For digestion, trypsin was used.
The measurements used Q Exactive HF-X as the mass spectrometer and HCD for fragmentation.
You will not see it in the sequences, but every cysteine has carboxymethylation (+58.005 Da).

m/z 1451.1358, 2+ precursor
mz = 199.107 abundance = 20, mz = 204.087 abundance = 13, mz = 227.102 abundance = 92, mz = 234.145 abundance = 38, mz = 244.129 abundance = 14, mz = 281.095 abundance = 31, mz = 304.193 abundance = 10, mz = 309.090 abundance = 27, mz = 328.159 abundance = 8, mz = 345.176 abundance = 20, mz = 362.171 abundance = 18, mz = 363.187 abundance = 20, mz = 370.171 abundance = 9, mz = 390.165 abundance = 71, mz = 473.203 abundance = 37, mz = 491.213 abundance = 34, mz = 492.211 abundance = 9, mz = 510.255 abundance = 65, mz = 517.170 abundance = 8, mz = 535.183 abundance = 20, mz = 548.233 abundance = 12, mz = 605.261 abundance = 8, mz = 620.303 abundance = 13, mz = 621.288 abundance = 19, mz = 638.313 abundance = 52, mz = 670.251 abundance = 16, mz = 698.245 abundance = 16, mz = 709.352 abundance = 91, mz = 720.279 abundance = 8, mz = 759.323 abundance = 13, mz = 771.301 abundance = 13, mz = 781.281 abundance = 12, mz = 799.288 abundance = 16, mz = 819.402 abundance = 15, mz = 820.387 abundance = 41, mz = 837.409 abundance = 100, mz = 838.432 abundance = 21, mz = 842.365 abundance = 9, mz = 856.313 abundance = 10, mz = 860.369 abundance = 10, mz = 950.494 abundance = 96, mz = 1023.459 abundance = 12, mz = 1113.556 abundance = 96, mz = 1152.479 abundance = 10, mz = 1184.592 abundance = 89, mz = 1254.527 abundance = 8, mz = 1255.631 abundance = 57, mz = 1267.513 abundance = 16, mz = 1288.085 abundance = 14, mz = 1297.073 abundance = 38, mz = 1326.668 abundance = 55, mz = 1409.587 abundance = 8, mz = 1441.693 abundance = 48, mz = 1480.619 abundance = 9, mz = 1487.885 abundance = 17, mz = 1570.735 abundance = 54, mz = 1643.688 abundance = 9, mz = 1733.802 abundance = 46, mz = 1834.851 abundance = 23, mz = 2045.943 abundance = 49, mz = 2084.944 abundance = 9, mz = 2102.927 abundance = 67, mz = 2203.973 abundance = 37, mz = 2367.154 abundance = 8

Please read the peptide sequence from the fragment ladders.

The neutral mass of the precursor (m/z 1451.1358, 2+) is 2900.257 Da.

In the y series, reading runs from the C-terminus and begins at water plus a proton (19.018):
y2 234.145: +215.127 = a gap, perhaps K + S
y3 363.187: +129.042 = E
y4 510.255: +147.068 = F
y5 638.313: +128.058 = Q
y6 709.352: +71.039 = A
y7 837.409: +128.057 = Q
y8 950.494: +113.085 = L/I
y9 1113.556: +163.062 = Y
y10 1184.592: +71.036 = A
y11 1255.631: +71.039 = A
y12 1326.668: +71.037 = A
y13 1441.693: +115.025 = D
y14 1570.735: +129.042 = E
y15 1733.802: +163.067 = Y
y16 1834.851: +101.049 = T
y18 2045.943: +211.092 = a gap, perhaps N + P
Last y -> MH+ (whole peptide): 855.32 = residues not identified by this step

b series, reading in from the N-terminus, initial value a proton (1.007):
b2 309.090: +308.083 = a gap, perhaps C(+58.01) + F
b4 535.183: +226.093 = a gap, perhaps E + P
b5 698.245: +163.062 = Y
b6 799.288: +101.043 = T
b7 856.313: +57.025 = G

What the steps support is {308.083}{226.093}YTG{211.092}TYEDAAAYLQAQFE{215.127}; they leave the rest open. Any L could be I.

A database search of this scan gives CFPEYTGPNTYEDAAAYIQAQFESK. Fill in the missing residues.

The gap of 308.083 is C(cm)F, calculated 308.083.
The gap of 226.093 is PE, calculated 226.095.
The gap of 211.092 is PN, calculated 211.096.
The gap of 215.127 is SK, calculated 215.127.
The peptide's calculated mass is 2900.249 Da.

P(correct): 0.99
Annotation: 199.107 [int PE-CO] | 227.102 [int PE] | 234.145 [y2] | 281.095 [a2] | 309.090 [b2] | 328.159 [int QAQ] | 345.176 [y3-H2O] | 363.187 [y3] | 370.171 [int TGPN] | 390.165 [int PEY] | 491.213 [int PEYT] | 492.211 [int QFES] | 510.255 [y4] | 517.170 [b4-H2O] | 535.183 [b4] | 548.233 [int PEYTG] | 620.303 [y5-H2O] | 621.288 [y5-NH3] | 638.313 [y5] | 670.251 [a5] | 698.245 [b5] | 709.352 [y6] | 720.279 [int PNTYED] | 771.301 [a6] | 781.281 [b6-H2O] | 799.288 [b6] | 819.402 [y7-H2O] | 820.387 [y7-NH3] | 837.409 [y7] | 856.313 [b7] | 950.494 [y8] | 1113.556 [y9] | 1184.592 [y10] | 1255.631 [y11] | 1288.085 [y23-H2O²⁺] | 1326.668 [y12] | 1441.693 [y13] | 1570.735 [y14] | 1733.802 [y15] | 1834.851 [y16] | 2045.943 [y18] | 2084.944 [y19-H2O]